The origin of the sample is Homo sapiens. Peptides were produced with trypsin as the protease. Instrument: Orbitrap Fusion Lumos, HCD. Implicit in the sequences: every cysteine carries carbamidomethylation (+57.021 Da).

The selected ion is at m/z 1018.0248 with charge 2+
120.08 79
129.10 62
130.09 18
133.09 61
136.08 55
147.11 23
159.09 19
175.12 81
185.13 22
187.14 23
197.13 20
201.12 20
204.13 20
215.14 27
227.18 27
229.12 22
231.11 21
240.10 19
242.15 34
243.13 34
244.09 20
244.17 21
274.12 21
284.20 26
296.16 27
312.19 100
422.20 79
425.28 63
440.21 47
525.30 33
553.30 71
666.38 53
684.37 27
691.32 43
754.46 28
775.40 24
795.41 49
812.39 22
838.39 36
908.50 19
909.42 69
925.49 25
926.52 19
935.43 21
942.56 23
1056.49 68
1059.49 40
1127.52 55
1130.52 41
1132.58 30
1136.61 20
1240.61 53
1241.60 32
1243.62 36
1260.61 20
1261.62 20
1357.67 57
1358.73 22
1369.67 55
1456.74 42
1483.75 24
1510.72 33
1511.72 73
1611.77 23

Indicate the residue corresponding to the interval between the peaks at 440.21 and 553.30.
Observed difference: 113.09. Matching residue: leucine or isoleucine (L/I). Residue mass: 113.08.

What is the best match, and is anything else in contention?
[Gln->pyro-Glu]-QLASGLLELAFAFGGLCER (0.99)

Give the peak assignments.
* 120.08 = imm(F)
* 175.12 = y1
* 197.13 = a2
* 284.20 = int(GLL)
* 296.16 = b3
* 422.20 = b5-H2O
* 440.21 = b5
* 525.30 = a6
* 553.30 = b6
* 666.38 = b7
* 691.32 = y6
* 795.41 = b8
* 838.39 = y7
* 908.50 = b9
* 909.42 = y8
* 1056.49 = y9
* 1127.52 = y10
* 1240.61 = y11
* 1369.67 = y12

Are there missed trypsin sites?
There are none.